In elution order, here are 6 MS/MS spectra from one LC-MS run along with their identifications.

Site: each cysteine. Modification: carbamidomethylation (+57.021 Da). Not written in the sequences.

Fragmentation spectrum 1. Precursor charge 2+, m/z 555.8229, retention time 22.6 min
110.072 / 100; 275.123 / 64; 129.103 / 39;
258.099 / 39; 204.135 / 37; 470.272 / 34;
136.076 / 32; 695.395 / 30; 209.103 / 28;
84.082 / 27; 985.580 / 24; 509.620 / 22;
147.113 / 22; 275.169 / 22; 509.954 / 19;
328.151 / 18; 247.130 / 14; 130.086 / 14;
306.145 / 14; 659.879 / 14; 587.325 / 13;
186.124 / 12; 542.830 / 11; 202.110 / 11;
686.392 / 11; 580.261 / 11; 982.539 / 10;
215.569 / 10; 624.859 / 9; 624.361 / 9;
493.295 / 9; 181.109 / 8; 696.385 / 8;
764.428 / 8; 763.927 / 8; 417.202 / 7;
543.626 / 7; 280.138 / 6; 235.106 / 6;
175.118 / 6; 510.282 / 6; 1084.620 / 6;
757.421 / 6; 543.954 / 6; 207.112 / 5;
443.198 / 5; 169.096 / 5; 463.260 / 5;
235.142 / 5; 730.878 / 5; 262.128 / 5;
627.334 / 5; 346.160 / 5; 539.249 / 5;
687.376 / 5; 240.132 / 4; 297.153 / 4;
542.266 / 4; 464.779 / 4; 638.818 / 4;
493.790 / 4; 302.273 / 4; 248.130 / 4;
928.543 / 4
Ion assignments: 175.12 y1 | 587.33 y7 | 686.39 y8 | 757.42 y9 | 463.26 y11 2+ | 982.54 y12 | 186.12 b2 | 169.10 b2-NH3 | 84.08 immonium K-NH3
Rank 1: KGPAAVGAAAAAR
Reliability: 0.90
Other possibilities: -

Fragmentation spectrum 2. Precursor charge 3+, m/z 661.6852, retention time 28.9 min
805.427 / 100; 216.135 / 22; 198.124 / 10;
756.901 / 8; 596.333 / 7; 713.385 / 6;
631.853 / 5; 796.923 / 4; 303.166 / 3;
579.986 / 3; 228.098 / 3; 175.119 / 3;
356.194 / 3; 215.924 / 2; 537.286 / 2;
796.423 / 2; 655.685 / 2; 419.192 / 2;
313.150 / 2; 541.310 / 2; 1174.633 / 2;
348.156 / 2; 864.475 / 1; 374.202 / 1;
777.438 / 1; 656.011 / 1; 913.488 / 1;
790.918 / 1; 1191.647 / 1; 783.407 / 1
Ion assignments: 175.12 y1 | 541.31 y5 | 596.33 y12 2+ | 631.85 y13 2+ | 713.39 y14 2+ | 756.90 y15 2+ | 805.43 y16 2+ | 579.99 y17 3+ | 374.20 b4 | 777.44 y7-NH3 | 864.48 y8-NH3 | 1174.63 y12-NH3 | 796.42 y16-H2O 2+ | 228.10 b3-H2O | 356.19 b4-H2O | 655.69 precursor-H2O 3+ | 656.01 precursor-NH3 3+ | 198.12 internal SK-H2O | 216.14 internal SK | 303.17 internal SSK | 348.16 internal PSY | 419.19 internal PSYA | 796.92 y16-H2O 2+ 13C
Rank 1: ASSKPSYAPAAASPRPPTAR
Reliability: 0.90
Other possibilities: -

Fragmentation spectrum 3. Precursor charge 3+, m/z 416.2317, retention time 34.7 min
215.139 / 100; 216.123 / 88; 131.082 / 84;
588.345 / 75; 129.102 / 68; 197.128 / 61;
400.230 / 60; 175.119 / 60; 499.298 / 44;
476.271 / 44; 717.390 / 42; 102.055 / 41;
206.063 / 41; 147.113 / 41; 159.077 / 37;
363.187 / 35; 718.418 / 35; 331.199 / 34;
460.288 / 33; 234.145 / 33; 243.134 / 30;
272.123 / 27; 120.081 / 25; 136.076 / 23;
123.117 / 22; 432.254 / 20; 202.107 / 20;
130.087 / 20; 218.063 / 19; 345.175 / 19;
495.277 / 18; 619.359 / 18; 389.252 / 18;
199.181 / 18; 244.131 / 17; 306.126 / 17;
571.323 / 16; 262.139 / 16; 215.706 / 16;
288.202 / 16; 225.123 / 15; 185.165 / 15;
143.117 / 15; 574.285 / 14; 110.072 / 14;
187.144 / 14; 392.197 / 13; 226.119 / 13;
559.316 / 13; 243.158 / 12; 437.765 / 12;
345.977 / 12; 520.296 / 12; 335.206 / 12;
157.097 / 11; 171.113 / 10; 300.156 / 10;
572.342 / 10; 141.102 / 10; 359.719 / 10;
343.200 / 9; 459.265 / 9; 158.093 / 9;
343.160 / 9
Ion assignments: 147.11 y1 | 392.20 y3 | 520.30 y4 | 619.36 y5 | 359.72 y6 2+ | 437.77 y8 2+ | 495.28 y9 2+ | 159.08 b2 | 129.10 y1-H2O | 130.09 y1-NH3 | 571.32 y11-H2O 2+ | 476.27 b10-H2O 2+ | 131.08 a2 | 272.12 internal VDG | 343.16 internal AVDG
Rank 1: SAVDGVVVKNMK
Reliability: 0.99
Other possibilities: -

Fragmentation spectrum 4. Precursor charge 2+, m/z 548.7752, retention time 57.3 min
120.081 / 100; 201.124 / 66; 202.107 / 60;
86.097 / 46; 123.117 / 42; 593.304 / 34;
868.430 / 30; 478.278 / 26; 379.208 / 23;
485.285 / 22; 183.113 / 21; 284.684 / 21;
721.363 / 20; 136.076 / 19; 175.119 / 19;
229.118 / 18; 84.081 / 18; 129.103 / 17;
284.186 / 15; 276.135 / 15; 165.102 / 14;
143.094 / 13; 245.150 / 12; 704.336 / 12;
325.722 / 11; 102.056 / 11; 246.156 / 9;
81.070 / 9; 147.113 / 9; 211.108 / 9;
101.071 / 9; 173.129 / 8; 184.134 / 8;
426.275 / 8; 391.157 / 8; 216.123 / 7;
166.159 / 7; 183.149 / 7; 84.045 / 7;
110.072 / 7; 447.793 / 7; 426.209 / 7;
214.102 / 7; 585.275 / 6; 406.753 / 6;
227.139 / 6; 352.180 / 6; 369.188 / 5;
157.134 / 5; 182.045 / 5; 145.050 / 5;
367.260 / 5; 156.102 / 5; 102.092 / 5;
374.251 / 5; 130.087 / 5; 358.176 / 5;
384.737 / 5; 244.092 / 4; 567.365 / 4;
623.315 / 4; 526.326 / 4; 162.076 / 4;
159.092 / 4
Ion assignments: 175.12 y1 | 379.21 y3 | 478.28 y4 | 593.30 y5 | 721.36 y6 | 868.43 y7 | 229.12 b2 | 704.34 y6-NH3 | 352.18 y6-H2O 2+ | 426.21 y7-NH3 2+ | 211.11 b2-H2O | 358.18 b3-H2O | 102.06 a1 | 201.12 a2 | 244.09 internal QD | 276.14 internal FQ | 84.05 immonium E-H2O | 101.07 immonium Q | 120.08 immonium F
Rank 1: EVFQDVGFR
Reliability: 0.99
Other possibilities: -

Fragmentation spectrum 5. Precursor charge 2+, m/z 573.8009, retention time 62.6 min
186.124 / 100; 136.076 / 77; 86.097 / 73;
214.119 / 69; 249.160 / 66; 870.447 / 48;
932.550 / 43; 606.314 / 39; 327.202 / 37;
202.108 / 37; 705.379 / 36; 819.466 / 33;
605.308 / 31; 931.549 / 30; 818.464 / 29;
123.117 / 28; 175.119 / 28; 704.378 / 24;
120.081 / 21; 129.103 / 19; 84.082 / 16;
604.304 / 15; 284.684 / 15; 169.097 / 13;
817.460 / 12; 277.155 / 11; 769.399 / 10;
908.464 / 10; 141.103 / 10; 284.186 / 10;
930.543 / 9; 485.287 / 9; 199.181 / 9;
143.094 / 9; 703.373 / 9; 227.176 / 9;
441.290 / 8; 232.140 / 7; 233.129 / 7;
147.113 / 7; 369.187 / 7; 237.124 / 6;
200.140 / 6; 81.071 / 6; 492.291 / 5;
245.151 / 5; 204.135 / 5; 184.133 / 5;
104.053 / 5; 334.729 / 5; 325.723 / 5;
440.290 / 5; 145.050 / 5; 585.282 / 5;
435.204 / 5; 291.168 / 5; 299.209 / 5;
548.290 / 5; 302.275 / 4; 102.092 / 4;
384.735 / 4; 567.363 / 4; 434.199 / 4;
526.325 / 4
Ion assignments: 175.12 y1 | 492.29 y4 | 769.40 y6 | 870.45 y7 | 277.16 b2 | 249.16 a2 | 86.10 immonium L/I | 120.08 immonium F | 136.08 immonium Y
Rank 1: YITYNGLFR
Reliability: 0.95
Other possibilities: -

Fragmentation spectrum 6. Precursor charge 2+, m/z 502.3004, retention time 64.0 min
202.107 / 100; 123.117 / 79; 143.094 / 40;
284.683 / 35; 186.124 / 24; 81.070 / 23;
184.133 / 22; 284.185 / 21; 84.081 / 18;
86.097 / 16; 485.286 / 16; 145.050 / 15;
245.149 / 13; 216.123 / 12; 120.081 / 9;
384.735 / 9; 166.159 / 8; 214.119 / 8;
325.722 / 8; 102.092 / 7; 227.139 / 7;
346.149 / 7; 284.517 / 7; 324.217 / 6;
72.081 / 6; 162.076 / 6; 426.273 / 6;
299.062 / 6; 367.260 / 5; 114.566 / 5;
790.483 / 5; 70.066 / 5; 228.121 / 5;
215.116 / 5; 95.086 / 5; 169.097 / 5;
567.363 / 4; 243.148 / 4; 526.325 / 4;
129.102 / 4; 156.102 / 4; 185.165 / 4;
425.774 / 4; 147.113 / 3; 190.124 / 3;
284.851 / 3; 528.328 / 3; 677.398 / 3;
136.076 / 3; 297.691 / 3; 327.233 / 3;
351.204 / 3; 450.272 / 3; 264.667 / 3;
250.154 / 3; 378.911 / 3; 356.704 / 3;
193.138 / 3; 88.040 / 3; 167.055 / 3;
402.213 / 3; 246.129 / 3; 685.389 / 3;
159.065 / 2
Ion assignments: 147.11 y1 | 351.20 y3 | 450.27 y4 | 677.40 y7 | 790.48 y8 | 214.12 b2 | 129.10 y1-H2O | 186.12 a2 | 72.08 immonium V | 84.08 immonium K-NH3 | 86.10 immonium L/I | 120.08 immonium F
Rank 1: NVLGAVVGFK
Reliability: 0.90
Other possibilities: -

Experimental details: This one is from Ectocarpus siliculosus. The study surveys histone post-translational modifications in the brown alga Ectocarpus by mass spectrometry of gel-purified histones. It combines this census with ChIP-seq and RNA-seq of sporophyte and gametophyte generations to relate histone marks to generation-biased gene expression. The deposited runs are identification runs. The sample: strain: Ec32; material: histones from isolated nuclei; extract: acid-extracted histones, SDS-PAGE gel band, protease digest. The digest was prepared with trypsin. Instrument: Q Exactive HF-X (fragmentation by HCD).